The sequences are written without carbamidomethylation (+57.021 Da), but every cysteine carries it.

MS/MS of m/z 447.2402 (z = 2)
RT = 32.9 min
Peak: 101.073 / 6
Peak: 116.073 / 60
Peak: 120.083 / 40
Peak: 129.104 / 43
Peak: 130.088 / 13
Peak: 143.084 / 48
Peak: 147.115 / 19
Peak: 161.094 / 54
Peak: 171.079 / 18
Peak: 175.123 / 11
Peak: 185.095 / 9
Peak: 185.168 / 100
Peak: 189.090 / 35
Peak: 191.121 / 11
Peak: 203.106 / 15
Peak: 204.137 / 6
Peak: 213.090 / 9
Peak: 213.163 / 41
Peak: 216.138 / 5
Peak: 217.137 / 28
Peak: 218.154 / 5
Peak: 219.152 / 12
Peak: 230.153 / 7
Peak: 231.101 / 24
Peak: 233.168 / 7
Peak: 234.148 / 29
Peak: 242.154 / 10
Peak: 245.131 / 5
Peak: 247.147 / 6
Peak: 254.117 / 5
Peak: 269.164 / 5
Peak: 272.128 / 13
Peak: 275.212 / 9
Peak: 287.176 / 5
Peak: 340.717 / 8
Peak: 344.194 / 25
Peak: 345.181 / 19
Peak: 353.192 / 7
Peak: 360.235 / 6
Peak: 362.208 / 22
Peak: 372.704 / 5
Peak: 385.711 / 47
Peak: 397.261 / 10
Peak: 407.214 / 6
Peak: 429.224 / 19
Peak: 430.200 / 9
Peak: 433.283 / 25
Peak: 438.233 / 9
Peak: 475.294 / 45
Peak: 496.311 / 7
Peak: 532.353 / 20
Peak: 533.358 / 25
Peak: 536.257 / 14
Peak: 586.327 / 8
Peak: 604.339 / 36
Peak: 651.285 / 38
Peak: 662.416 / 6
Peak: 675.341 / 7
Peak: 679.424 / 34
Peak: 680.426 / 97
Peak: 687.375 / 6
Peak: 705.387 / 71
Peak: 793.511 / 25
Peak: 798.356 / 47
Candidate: STTEIQSK (confidence 0.99)
Precursor mass error: +17.5 ppm
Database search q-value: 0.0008
From protein: Large ribosomal subunit protein uL29 (rpmC, A0A1D2L5H8)
Organism: Brochothrix thermosphacta
Neutral mass: 892.466 Da
Matched peaks: [(705.387, "y(6)"), (161.094, "a(2)"), (475.294, "y(4)"), (129.104, "y(1)-H2O"), (604.339, "y(5)"), (189.090, "b(2)"), (234.148, "y(2)"), (344.194, "y(3)-H2O"), (362.208, "y(3)"), (345.181, "y(3)-NH3"), (147.115, "y(1)"), (171.079, "b(2)-H2O"), (130.088, "y(1)-NH3"), (272.128, "b(3)-H2O"), (438.233, "precursor-H2O++"), (586.327, "y(5)-H2O"), (101.073, "imm. Q"), (687.375, "y(6)-H2O"), (216.138, "y(2)-H2O")]

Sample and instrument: The sample: material: bacterial cells; medium: meat simulation medium; time: exponential growth phase. The peptides result from digestion with trypsin. These are HCD spectra acquired on Q Exactive HF-X.